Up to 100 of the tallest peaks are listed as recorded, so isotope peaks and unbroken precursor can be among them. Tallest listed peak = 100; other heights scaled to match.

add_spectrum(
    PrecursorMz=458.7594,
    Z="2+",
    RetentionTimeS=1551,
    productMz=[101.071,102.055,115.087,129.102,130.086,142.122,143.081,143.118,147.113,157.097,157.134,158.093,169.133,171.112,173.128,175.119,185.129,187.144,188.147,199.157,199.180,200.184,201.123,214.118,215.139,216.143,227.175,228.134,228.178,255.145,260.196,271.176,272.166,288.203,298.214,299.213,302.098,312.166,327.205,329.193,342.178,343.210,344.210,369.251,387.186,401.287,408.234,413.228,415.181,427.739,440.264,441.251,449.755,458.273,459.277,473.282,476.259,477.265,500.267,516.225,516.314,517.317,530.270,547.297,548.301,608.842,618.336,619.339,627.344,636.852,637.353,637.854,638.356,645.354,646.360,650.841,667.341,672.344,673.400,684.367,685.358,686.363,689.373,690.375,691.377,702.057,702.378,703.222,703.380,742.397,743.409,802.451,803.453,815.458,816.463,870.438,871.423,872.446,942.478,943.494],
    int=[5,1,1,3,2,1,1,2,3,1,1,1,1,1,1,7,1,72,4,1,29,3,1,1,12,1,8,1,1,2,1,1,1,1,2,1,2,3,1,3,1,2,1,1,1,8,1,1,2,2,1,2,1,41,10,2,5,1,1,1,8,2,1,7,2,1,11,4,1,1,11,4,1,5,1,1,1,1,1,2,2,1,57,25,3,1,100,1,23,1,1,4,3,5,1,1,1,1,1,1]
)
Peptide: TLGEDILR
Estimated confidence: 0.99
Alternatives: none found
Formula: C39H69N11O14
Theoretical neutral mass: 915.5025 Da
Precursor error: +1.9 ppm
Intensity explained: 48%
Backbone bonds with an ion: 7 of 7
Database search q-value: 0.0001
Taxon: Akkermansia muciniphila
Observed mass: 915.504 Da
Order not fixed by the main ion series: none
Interpreted peaks:
  102.06 imm. E
  143.12 int LG-CO
  158.09 y1-NH3
  171.11 int LG
  175.12 y1
  187.14 a2
  188.15 a2 13C
  215.14 b2
  216.14 b2 13C
  271.18 y2-NH3
  288.20 y2
  302.10 int GED
  401.29 y3
  408.23 y7 2+
  415.18 int LGED
  449.76 parent-H2O 2+
  516.23 b5
  516.31 y4
  517.32 y4 13C
  627.34 y5-H2O
  645.35 y5
  646.36 y5 13C
  684.37 y6-H2O
  685.36 y6-NH3
  686.36 y6-NH3 13C
  702.38 y6
  703.38 y6 13C
  742.40 b7
  815.46 y7
  816.46 y7 13C
Probably co-isolated: LIAAAFGPR (2+), giving b2 227.18, b3 298.21, y3 329.19, b4 369.25, y4 476.26, y5 547.30, y6 618.34, y7 689.37, y8 802.45

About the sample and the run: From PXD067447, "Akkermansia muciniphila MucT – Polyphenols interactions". The analysed material came from Akkermansia muciniphila ATCC BAA-835. Sample details: strain: MucT (ATCC BAA-835); material: cells; medium: basal medium; treatment: vehicle control; time: 12 h. Peptides were produced with trypsin as the protease. Fragmentation was carried out by HCD, with Orbitrap Exploris 480 as the instrument.